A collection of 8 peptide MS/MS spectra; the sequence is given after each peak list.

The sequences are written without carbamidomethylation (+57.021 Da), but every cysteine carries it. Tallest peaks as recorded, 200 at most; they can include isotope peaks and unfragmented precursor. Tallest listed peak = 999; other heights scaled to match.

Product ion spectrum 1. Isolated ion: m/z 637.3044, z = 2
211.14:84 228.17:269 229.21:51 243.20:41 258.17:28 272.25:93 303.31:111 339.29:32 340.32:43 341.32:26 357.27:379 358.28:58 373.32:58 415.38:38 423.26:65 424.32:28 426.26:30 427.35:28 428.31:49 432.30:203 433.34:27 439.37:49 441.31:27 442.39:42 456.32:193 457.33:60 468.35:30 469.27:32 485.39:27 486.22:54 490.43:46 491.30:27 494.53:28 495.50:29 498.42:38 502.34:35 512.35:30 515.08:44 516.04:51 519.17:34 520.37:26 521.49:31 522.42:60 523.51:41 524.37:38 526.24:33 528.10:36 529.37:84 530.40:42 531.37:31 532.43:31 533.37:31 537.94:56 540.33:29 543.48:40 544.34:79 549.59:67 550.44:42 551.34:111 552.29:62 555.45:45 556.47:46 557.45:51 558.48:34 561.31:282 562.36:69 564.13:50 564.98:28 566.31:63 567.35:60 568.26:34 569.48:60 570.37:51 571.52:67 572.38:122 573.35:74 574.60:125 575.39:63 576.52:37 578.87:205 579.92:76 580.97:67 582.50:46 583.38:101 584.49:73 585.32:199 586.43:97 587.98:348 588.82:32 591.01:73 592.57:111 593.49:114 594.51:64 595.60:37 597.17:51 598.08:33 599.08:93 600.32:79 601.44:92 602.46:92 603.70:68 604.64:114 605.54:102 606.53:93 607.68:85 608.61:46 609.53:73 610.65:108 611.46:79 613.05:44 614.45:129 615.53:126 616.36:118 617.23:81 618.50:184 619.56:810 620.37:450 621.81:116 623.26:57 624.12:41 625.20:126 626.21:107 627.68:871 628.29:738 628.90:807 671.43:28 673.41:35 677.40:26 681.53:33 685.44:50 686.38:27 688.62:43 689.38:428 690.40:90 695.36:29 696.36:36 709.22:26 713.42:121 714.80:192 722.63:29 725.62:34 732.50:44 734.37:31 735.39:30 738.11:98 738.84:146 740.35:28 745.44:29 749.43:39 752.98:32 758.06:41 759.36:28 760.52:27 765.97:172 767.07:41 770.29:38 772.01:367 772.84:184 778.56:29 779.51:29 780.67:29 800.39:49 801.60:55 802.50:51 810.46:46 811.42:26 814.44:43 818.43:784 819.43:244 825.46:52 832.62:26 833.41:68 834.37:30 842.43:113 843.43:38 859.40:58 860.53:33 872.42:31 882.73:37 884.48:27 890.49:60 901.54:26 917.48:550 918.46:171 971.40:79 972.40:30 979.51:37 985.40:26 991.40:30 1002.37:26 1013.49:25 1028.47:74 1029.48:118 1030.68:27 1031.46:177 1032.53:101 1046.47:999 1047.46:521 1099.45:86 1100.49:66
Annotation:
- y_2+ +QR, 303.31
- y_3+ +E, 432.30
- y_4+ +E, 561.31
- y_5+ +Q, 689.38
- y_6+ +E, 818.43
- y_7+ +V, 917.48
- y_8+ +E, 1046.47
- y_9++ +Q, 587.98
- b_2+ +VQ, 228.17
- b_3+ +E, 357.27
- b_4+ +V, 456.32
- b_5+ +E, 585.32
- b_6+ +Q, 713.42
- b_7+ +E, 842.43
- b_9+ +EQ, 1099.45
- y_6-H2O+, 800.39
- y_8-H2O+, 1028.47
- y_8-NH3+, 1029.48
- b_2-NH3+, 211.14
- b_6-H2O+, 695.36
- b_6-NH3+, 696.36
- b_7-NH3+, 825.46
- a_4+, 428.31
- precursor-H2O++, 628.29
- b_3+ 13C, 358.28
- y_3+ 13C, 433.34
- b_4+ 13C, 457.33
- y_4+ 13C, 562.36
- b_5+ 13C, 586.43
- y_5+ 13C, 690.40
- y_6+ 13C, 819.43
- b_7+ 13C, 843.43
- y_7+ 13C, 918.46
- y_8-NH3+ 13C, 1030.68
- y_8+ 13C, 1047.46
- b_9+ 13C, 1100.49
Candidate: VQEVEQEEQR
How sure: 99%

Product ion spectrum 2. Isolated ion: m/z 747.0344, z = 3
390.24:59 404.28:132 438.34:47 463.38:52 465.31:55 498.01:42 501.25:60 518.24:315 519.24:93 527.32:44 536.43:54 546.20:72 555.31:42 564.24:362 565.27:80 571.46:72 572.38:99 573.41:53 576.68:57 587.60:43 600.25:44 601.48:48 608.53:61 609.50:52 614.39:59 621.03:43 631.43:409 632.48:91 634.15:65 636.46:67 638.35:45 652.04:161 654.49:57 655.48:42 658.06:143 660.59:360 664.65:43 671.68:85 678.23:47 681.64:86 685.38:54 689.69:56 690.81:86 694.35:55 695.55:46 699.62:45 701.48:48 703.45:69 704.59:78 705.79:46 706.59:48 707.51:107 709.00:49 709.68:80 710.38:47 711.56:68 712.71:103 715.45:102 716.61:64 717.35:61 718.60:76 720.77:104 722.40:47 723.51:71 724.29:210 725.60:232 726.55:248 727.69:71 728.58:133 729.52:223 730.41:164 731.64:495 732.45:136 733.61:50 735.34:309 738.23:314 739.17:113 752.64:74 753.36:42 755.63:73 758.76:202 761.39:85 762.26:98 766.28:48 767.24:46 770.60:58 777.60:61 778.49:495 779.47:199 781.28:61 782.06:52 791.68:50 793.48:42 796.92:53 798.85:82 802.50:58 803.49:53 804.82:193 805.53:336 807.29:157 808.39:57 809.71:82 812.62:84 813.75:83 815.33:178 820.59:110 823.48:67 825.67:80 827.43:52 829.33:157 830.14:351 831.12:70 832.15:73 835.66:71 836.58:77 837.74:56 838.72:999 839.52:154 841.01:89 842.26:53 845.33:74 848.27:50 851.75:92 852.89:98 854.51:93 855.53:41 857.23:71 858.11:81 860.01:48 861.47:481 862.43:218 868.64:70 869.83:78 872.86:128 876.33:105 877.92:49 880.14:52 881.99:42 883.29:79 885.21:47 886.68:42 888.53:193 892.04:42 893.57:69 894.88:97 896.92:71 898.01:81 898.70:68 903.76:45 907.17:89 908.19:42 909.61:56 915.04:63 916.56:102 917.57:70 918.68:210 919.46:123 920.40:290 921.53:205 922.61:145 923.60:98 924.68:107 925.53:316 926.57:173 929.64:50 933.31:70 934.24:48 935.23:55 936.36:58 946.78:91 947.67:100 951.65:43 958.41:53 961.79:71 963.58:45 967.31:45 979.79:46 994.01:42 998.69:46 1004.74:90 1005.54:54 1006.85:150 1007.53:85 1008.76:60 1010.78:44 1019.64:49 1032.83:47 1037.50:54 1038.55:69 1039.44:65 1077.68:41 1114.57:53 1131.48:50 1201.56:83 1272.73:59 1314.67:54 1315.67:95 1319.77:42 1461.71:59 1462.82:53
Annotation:
- y_4+, 404.28
- y_5+ +N, 518.24
- y_6+ +I, 631.43
- y_7+ +F, 778.49
- y_8+ +F, 925.53
- y_9+ +L, 1038.55
- y_12+ +PIA, 1319.77
- y_12++, 660.59
- y_14++ +PV, 758.76
- y_15++ +C, 838.72
- b_5+, 564.24
- b_6+ +C, 724.29
- b_8+ +PV, 920.40
- b_11+ +PIA, 1201.56
- b_12+ +L, 1314.67
- b_12++, 658.06
- b_13+ +F, 1461.71
- b_13++, 731.64
- b_14++ +F, 804.82
- b_15++ +I, 861.47
- b_16++ +N, 918.68
- b_18++ +GD, 1004.74
- y_7-NH3+, 761.39
- y_5+ 13C, 519.24
- b_5+ 13C, 565.27
- y_6+ 13C, 632.48
- y_7+ 13C, 779.47
- b_8+ 13C, 921.53
- y_8+ 13C, 926.57
- b_13+ 13C, 1462.82
Candidate: SDDFVCPVPIALFFINGDGR
How sure: 99%

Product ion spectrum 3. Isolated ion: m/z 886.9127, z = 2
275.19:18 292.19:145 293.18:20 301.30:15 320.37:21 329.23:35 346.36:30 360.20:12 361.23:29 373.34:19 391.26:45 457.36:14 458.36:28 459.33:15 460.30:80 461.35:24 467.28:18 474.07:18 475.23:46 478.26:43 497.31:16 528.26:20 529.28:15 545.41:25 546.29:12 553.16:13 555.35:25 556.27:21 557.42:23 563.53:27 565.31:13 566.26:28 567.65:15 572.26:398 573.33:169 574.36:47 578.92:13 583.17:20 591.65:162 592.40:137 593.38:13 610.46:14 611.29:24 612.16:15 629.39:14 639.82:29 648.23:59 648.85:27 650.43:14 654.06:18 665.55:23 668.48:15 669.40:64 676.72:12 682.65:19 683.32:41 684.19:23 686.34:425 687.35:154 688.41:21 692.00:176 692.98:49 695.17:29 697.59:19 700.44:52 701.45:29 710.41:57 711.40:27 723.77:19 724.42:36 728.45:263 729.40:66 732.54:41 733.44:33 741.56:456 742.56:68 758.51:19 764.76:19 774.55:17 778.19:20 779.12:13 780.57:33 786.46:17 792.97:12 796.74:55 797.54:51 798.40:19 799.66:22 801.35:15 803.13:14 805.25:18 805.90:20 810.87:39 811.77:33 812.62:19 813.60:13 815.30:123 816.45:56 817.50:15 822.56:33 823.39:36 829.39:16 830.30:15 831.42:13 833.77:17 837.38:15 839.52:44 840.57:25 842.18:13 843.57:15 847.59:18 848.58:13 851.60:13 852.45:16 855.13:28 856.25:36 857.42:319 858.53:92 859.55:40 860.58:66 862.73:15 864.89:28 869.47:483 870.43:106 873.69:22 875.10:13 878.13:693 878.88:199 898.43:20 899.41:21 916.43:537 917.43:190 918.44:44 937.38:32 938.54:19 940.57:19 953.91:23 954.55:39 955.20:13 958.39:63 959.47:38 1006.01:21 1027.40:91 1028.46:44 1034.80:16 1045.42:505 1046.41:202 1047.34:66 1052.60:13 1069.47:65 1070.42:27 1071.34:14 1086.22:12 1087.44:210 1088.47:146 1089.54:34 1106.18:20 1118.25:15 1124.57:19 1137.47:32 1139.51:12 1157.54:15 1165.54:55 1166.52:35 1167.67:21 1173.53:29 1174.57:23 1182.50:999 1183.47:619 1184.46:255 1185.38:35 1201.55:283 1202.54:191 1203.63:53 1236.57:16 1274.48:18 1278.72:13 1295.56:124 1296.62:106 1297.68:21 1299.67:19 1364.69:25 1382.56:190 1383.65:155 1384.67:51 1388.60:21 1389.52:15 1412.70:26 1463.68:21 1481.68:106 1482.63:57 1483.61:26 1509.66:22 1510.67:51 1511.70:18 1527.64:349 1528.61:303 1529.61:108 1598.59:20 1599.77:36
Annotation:
- y_3+ +DAR, 361.23
- y_4+ +N, 475.23
- y_5+ +P, 572.26
- y_6+ +N, 686.34
- y_7+ +E, 815.30
- y_8+ +T, 916.43
- y_9+ +E, 1045.42
- y_10+ +H, 1182.50
- y_10++, 591.65
- y_11+ +I, 1295.56
- y_12+ +S, 1382.56
- y_12++, 692.00
- y_13+ +V, 1481.68
- y_13++, 741.56
- b_2+ +YQ, 292.19
- b_3+ +V, 391.26
- b_4+ +S, 478.26
- b_6+ +IH, 728.45
- b_7+ +E, 857.42
- b_8+ +T, 958.39
- b_9+ +E, 1087.44
- b_10+ +N, 1201.55
- b_12+ +PN, 1412.70
- b_13+ +D, 1527.64
- y_8-H2O+, 898.43
- y_8-NH3+, 899.41
- y_9-H2O+, 1027.40
- y_10-NH3+, 1165.54
- y_12-H2O+, 1364.69
- y_13-H2O+, 1463.68
- b_4-H2O+, 460.30
- b_6-H2O+, 710.41
- b_9-H2O+, 1069.47
- b_13-H2O+, 1509.66
- b_13-NH3+, 1510.67
- a_6+, 700.44
- a_10+, 1173.53
- precursor-H2O++, 878.13
- precursor-NH3++, 878.88
- b_4-H2O+ 13C, 461.35
- y_6+ 13C, 687.35
- b_6+ 13C, 729.40
- y_7+ 13C, 816.45
- b_7+ 13C, 858.53
- y_8+ 13C, 917.43
- b_8+ 13C, 959.47
- y_9+ 13C, 1046.41
- b_9+ 13C, 1088.47
- y_10-NH3+ 13C, 1166.52
- y_10+ 13C, 1183.47
- b_10+ 13C, 1202.54
- y_11+ 13C, 1296.62
- y_12+ 13C, 1383.65
- y_13+ 13C, 1482.63
- b_13-NH3+ 13C, 1511.70
- b_13+ 13C, 1528.61
Candidate: YQVSIHETENPNDAR
How sure: 99%

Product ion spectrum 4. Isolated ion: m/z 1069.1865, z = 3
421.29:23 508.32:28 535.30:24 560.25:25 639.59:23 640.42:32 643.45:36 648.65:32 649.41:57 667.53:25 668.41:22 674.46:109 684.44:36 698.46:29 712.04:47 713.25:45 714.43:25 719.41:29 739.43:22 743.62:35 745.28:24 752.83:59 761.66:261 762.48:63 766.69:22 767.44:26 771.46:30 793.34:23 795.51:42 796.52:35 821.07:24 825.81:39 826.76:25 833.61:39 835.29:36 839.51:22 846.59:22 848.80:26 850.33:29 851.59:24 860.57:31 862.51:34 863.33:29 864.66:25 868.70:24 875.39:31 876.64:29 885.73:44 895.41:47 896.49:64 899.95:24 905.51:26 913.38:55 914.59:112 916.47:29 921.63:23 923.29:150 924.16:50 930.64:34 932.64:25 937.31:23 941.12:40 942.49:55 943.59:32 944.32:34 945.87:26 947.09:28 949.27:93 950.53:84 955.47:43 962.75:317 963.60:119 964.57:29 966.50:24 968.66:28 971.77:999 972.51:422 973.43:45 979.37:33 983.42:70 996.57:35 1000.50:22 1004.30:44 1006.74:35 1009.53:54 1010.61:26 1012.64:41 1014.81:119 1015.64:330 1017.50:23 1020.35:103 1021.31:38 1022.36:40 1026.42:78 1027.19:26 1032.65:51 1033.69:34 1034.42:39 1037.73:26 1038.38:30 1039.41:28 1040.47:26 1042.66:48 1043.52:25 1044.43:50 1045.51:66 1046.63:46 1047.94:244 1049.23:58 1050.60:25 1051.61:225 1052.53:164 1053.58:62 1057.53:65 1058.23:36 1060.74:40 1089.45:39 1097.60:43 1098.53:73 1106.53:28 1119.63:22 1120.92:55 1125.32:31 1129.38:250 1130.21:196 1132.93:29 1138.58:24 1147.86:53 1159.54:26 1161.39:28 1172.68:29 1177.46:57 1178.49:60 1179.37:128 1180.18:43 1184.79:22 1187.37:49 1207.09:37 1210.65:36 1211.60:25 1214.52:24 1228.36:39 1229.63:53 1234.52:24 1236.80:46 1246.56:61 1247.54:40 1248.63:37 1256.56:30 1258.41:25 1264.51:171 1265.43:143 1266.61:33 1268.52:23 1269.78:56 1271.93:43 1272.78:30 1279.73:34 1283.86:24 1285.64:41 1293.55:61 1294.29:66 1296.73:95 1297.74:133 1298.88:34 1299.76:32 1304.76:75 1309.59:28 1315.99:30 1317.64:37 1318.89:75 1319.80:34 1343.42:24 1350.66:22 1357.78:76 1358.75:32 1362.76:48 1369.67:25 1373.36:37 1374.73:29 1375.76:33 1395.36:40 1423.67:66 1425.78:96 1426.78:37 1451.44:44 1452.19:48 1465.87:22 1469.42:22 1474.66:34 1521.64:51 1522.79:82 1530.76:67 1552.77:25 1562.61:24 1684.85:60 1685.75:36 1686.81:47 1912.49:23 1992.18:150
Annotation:
- y_7+, 795.51
- y_8+ +F, 942.49
- y_10+ +GV, 1098.53
- y_12+ +PT, 1296.73
- y_14++ +PQ, 761.66
- y_17++ +PPE, 923.29
- y_18++ +P, 971.77
- y_19++ +S, 1014.81
- y_21++ +ID, 1129.38
- b_9+, 850.33
- b_10+ +V, 949.27
- b_12+ +ID, 1177.46
- b_13+ +S, 1264.51
- y_18-H2O++, 962.75
- y_8+ 13C, 943.59
- b_13+ 13C, 1265.43
Candidate: DSTSTEGGDVIDSPPPEPQPTGVFTLYGTIK
How sure: 99%

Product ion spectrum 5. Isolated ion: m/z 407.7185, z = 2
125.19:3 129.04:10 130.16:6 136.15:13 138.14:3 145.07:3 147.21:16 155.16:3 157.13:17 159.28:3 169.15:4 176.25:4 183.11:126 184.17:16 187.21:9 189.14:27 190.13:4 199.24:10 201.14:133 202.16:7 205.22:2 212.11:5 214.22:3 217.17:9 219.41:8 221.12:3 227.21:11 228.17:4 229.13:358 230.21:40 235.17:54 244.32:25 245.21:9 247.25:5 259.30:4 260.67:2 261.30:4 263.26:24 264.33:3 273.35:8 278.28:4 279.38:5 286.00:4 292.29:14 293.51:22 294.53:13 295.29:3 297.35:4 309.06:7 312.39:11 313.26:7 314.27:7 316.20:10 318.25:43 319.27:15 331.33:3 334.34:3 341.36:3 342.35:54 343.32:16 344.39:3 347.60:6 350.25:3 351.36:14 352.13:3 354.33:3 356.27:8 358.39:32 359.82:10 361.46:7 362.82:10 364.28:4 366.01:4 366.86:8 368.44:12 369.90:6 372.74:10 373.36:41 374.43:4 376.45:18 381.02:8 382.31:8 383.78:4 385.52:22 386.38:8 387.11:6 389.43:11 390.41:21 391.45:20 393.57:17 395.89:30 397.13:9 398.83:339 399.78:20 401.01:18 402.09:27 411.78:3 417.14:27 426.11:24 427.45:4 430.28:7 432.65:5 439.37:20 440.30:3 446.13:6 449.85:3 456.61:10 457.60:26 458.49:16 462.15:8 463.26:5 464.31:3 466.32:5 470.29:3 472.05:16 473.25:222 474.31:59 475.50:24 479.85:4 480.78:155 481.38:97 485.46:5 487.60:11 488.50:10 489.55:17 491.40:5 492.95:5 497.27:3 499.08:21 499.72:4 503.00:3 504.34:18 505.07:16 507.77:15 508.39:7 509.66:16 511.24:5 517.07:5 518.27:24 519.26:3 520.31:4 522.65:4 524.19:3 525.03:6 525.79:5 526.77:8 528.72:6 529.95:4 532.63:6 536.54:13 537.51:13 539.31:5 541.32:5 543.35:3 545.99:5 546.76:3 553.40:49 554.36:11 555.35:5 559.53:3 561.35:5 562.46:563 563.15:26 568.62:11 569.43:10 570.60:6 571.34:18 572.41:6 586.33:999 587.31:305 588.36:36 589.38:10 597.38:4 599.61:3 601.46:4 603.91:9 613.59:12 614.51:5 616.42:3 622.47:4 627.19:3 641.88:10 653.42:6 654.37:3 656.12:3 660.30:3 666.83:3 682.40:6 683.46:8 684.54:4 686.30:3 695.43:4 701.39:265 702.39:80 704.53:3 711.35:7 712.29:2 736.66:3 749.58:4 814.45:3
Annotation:
- y_2+ +PK, 244.32
- y_4+ +DN, 473.25
- y_5+ +L, 586.33
- y_6+ +D, 701.39
- b_2+ +LD, 229.13
- b_5-H2O+, 553.40
- a_2+, 201.14
- precursor-H2O++, 398.83
- y_4+ 13C, 474.31
- b_5-H2O+ 13C, 554.36
- y_5+ 13C, 587.31
- y_6+ 13C, 702.39
Candidate: LDLDNPK
How sure: 99%

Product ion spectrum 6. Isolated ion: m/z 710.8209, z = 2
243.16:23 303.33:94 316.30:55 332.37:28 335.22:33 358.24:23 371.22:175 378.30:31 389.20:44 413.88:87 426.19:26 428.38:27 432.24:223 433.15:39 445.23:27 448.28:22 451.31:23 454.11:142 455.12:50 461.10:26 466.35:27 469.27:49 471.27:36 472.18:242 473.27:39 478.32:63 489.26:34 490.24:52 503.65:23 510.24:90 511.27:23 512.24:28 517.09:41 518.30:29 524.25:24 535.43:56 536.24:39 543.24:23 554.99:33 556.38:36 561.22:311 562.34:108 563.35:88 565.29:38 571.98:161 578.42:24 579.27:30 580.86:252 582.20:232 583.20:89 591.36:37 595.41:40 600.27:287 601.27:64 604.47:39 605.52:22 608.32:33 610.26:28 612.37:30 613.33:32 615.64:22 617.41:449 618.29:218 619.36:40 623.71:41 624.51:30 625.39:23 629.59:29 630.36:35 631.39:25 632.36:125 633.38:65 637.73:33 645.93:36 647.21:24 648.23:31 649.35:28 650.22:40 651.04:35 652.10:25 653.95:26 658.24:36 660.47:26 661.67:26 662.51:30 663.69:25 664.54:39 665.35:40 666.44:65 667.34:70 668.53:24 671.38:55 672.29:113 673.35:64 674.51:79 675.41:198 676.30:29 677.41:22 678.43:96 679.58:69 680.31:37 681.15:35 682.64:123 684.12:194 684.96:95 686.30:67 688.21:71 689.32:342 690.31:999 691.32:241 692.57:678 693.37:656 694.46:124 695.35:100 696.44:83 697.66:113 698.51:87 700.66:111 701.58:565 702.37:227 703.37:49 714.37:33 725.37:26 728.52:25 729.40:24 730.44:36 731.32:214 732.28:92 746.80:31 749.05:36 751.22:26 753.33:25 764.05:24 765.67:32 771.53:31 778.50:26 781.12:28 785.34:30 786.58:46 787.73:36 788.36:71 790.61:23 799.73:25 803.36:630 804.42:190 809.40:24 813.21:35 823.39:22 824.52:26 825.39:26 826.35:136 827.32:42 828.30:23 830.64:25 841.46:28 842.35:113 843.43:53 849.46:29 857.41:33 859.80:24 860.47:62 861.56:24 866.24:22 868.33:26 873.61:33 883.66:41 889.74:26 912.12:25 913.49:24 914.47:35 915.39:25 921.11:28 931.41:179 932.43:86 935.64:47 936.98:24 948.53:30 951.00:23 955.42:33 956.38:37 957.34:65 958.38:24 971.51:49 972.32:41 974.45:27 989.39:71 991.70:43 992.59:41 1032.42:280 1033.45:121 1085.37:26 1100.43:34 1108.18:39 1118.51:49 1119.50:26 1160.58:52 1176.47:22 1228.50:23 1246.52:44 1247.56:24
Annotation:
- y_3+ +EQR, 432.24
- y_4+ +E, 561.22
- y_5+ +E, 690.31
- y_6+ +I, 803.36
- y_7+ +Q, 931.41
- y_8+ +T, 1032.42
- y_9+ +Q, 1160.58
- y_9++, 580.86
- b_3+ +EMQ, 389.20
- b_4+ +T, 490.24
- b_6+ +QI, 731.32
- b_8+ +EE, 989.39
- b_9+ +E, 1118.51
- b_10+ +Q, 1246.52
- y_5-H2O+, 672.29
- y_6-H2O+, 785.34
- b_4-H2O+, 472.18
- b_5-H2O+, 600.27
- b_7-H2O+, 842.35
- b_9-H2O+, 1100.43
- b_10-H2O+, 1228.50
- precursor-H2O++, 701.58
- y_3+ 13C, 433.15
- y_4+ 13C, 562.34
- y_5+ 13C, 691.32
- b_6+ 13C, 732.28
- y_6+ 13C, 804.42
- y_7+ 13C, 932.43
- y_8+ 13C, 1033.45
- b_9+ 13C, 1119.50
- b_10+ 13C, 1247.56
Candidate: EMQTQIEEEQR
How sure: 99%

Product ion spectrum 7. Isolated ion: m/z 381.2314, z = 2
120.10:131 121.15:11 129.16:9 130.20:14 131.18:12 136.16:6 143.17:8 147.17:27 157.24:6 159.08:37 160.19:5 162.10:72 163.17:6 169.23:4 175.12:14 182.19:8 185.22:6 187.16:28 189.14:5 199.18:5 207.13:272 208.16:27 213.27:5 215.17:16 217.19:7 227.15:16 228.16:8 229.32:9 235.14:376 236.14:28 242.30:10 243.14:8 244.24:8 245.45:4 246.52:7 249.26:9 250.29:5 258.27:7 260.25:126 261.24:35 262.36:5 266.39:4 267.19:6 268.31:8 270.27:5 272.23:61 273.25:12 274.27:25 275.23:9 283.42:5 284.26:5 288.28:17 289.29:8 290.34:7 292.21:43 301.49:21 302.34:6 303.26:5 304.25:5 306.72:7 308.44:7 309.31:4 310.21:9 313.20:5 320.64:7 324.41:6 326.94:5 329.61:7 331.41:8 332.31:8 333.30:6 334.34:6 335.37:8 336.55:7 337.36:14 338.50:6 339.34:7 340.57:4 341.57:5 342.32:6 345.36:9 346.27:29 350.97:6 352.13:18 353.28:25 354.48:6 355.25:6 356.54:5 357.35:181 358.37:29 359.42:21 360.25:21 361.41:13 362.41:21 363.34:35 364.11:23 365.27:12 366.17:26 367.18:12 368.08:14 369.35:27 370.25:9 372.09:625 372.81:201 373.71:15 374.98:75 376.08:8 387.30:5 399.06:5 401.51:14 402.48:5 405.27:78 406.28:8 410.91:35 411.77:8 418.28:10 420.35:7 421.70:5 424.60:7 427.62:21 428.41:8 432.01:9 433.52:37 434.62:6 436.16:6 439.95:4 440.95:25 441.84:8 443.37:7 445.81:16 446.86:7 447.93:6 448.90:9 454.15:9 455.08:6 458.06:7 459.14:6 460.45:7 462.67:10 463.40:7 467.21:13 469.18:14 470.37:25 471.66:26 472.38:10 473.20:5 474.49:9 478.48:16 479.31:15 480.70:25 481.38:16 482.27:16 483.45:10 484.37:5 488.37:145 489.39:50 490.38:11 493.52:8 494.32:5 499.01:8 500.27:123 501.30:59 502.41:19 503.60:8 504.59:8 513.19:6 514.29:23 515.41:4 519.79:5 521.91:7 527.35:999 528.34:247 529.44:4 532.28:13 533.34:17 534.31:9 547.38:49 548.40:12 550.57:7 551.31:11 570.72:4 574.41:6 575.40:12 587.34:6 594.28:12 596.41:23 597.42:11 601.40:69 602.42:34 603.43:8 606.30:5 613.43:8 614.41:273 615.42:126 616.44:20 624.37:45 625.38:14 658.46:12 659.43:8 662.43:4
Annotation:
- y_1+ +K, 147.17
- y_2+ +L, 260.25
- y_3+ +P, 357.35
- y_4+ +I, 470.37
- y_5+ +G, 527.35
- y_6+ +S, 614.41
- b_2+ +FS, 235.14
- b_3+ +G, 292.21
- b_4+ +I, 405.27
- b_6+ +PL, 615.42
- y_6-H2O+, 596.41
- a_2+, 207.13
- precursor-H2O++, 372.09
- y_3+ 13C, 358.37
- b_4+ 13C, 406.28
- y_5+ 13C, 528.34
- y_6-H2O+ 13C, 597.42
- b_6+ 13C, 616.44
Candidate: FSGIPLK
How sure: 99%

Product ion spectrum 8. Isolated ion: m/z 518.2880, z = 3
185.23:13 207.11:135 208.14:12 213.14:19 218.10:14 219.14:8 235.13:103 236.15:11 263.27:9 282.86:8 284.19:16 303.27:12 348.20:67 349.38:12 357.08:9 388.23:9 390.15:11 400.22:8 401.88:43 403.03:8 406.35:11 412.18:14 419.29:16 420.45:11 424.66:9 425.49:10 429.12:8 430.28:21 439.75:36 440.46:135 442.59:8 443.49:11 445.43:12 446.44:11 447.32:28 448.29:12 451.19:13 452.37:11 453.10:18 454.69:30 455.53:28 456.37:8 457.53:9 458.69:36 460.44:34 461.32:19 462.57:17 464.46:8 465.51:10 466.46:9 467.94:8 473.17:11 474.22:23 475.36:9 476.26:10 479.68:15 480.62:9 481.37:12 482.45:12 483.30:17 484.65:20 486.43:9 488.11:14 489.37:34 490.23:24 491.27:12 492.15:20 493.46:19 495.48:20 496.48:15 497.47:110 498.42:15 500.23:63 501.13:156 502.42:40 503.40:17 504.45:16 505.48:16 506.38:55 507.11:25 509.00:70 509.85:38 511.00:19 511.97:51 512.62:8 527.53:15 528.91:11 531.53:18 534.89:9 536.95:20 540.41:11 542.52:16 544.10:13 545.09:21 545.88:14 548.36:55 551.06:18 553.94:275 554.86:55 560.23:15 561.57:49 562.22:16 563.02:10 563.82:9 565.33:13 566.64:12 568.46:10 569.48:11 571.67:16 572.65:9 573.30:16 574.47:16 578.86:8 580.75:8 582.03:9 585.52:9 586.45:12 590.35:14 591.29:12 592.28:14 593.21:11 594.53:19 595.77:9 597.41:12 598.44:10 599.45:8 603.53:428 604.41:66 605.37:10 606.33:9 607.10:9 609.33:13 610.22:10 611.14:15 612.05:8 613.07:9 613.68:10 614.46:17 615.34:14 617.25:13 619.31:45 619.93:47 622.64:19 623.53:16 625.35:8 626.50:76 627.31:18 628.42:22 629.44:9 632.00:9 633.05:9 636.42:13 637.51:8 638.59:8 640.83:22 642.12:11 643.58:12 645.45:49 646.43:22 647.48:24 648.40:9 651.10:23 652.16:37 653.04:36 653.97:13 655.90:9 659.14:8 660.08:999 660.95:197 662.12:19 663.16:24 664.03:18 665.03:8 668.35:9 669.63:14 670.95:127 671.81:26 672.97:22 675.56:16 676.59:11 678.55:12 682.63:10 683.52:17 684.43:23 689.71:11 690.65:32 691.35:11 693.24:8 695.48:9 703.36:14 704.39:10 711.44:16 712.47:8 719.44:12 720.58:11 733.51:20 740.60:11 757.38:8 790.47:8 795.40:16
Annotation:
- y_7++, 439.75
- y_8++ +D, 497.47
- y_9++ +L, 553.94
- y_10++ +V, 603.53
- y_11++ +L, 660.08
- b_2+ +SF, 235.13
- b_3+ +L, 348.20
- b_4+ +V, 447.32
- a_2+, 207.11
Candidate: SFLVLDGKEFNKR
How sure: 99%

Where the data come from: Organism of origin: Magallana gigas. The study asks how hypoxia-reoxygenation stress changes mitochondrial function and the mitochondrial proteome and phosphoproteome of the hypoxia-tolerant Pacific oyster. Gill mitochondria from oysters exposed to normoxia (control), 24 h hypoxia, or hypoxia followed by 1 h reoxygenation were analysed. Total mitochondrial proteome (n=3 per condition) and phosphoprotein-enriched fractions (n=5 per condition) were measured. The proteins underwent trypsin digestion. MS2 resolution: low (0.5 m/z tolerance).